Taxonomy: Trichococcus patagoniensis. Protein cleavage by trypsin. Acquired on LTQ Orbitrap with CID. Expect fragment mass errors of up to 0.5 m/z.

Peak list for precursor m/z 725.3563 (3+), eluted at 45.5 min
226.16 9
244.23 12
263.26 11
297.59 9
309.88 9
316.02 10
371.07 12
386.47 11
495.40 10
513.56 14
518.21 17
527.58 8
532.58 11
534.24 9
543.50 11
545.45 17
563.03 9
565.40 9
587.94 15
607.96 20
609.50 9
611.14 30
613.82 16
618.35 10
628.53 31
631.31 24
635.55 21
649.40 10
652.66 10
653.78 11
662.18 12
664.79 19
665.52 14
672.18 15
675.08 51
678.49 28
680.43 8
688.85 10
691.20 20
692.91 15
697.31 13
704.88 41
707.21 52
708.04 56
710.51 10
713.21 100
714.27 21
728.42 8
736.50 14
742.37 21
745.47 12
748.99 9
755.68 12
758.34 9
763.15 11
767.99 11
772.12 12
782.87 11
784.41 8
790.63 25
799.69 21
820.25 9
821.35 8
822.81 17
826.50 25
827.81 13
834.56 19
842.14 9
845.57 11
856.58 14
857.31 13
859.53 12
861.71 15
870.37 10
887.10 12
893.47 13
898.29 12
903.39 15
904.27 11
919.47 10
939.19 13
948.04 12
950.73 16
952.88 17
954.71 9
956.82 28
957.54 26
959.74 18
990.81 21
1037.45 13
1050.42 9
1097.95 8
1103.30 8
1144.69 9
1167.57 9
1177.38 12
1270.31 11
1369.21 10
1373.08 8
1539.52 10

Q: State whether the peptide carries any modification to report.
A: No.

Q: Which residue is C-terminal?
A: Arginine, symbol R.

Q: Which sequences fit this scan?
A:
1) AAIDFLNNTFYNVQTTADR	0.99

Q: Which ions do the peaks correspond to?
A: 631.31 b6, 742.37 b13++, 691.20 y6, 607.96 y10++, 518.21 b5, 692.91 b12++, 745.47 b7, 859.53 b8, 371.07 b4, 534.24 y9++, 728.42 b7-NH3

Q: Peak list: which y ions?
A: y6, y9 and y10.

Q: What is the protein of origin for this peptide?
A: Glucose-6-phosphate isomerase (pgi, A0A2T5IJ61), residues 90 to 108.

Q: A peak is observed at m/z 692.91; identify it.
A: The peak at m/z 692.91 belongs to b12++, i.e. the first 12 residues (AAIDFLNNTFYN), charge 2+.

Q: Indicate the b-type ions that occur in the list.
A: b4, b5, b6, b7, b8, b12 and b13.